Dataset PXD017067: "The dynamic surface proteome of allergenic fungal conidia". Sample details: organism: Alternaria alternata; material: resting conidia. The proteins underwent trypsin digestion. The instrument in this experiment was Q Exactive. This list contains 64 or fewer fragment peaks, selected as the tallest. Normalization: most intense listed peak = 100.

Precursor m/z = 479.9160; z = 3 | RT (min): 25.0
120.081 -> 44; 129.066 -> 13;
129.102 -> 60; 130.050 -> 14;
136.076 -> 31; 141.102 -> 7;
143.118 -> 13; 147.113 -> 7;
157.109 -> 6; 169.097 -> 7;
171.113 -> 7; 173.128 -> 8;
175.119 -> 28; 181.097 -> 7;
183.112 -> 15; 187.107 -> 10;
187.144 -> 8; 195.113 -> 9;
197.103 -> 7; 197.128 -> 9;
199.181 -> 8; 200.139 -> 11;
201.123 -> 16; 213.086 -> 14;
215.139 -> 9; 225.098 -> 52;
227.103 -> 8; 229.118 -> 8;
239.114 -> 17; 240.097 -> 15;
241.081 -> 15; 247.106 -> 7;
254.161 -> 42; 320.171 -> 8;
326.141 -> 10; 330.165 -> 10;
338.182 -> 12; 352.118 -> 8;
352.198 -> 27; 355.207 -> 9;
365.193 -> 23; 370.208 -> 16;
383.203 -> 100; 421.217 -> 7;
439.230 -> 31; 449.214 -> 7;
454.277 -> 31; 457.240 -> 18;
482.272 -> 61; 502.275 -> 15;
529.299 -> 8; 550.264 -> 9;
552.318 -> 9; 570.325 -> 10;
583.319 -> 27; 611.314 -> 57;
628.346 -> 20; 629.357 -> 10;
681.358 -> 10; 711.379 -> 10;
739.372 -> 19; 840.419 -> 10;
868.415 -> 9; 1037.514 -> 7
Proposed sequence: RPEVEQELSHTL - 0.99
Modifications: none; Theoretical neutral mass: 1436.7260 Da; Matched intensity: 61%; Backbone bonds with an ion: 8 of 11; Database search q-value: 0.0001; Precursor neutral mass: 1436.726 Da; Residues whose order the peaks leave open: R1-P2, H10-L12
Ions assigned: 173.128 (int. LS-CO) | 183.112 (int. LS-H2O) | 197.103 (int. SH-CO) | 201.123 (int. LS) | 215.139 (y2-H2O) | 225.098 (int. SH) | 227.103 (int. PE) | 229.118 (int. EV) | 239.114 (int. HT) | 254.161 (b2) | 320.171 (int. LSH-H2O) | 330.165 (int. ELS) | 338.182 (int. LSH) | 352.198 (y3-H2O) | 355.207 (a3) | 365.193 (b3-H2O) | 370.208 (y3) | 383.203 (b3) | 439.230 (y4-H2O) | 454.277 (a4) | 457.240 (y4) | 482.272 (b4) | 552.318 (y5-H2O) | 570.325 (y5) | 583.319 (a5) | 611.314 (b5) | 681.358 (y6-H2O) | 711.379 (a6) | 739.372 (b6) | 840.419 (a7) | 868.415 (b7)